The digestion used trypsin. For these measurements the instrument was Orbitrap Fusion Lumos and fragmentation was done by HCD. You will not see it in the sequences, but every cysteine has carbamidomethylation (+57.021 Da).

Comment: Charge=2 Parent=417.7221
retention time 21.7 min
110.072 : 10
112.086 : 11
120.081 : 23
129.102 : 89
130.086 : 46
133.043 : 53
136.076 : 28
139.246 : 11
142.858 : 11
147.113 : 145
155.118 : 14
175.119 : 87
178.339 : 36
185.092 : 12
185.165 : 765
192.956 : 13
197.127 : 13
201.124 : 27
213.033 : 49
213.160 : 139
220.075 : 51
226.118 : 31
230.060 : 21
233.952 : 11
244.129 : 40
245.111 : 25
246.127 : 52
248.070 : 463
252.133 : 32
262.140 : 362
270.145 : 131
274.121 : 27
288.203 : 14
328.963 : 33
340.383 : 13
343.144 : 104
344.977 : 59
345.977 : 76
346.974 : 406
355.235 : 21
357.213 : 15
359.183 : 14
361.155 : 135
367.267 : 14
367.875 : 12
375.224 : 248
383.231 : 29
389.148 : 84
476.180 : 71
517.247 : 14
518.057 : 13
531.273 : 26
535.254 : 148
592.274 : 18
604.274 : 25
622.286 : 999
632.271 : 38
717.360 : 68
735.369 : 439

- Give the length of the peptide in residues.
  Length: 7 residues.

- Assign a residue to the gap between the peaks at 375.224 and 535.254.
  Here the gap is 160.030, a match for cysteine (C) with carbamidomethylation with its residue mass of 160.031.

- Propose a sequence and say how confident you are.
  VLSCIDK (0.99)

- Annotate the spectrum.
  147.11 = y1, 262.14 = y2, 375.22 = y3, 535.25 = y4, 622.29 = y5, 735.37 = y6, 213.16 = b2, 129.10 = y1-H2O, 130.09 = y1-NH3, 244.13 = y2-H2O, 245.11 = y2-NH3, 357.21 = y3-H2O, 517.25 = y4-H2O, 604.27 = y5-H2O, 717.36 = y6-H2O, 359.18 = y6-H2O^2, 185.17 = a2, 201.12 = int(LS), 220.08 = int(SC-CO), 230.06 = int(SC-H2O), 246.13 = int(CI-CO), 248.07 = int(SC), 274.12 = int(CI), 343.14 = int(LSC-H2O), 361.16 = int(LSC), 389.15 = int(CID), 476.18 = int(SCID), 133.04 = imm(C(cam))

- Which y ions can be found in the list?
  y1, y2, y3, y4, y5 and y6.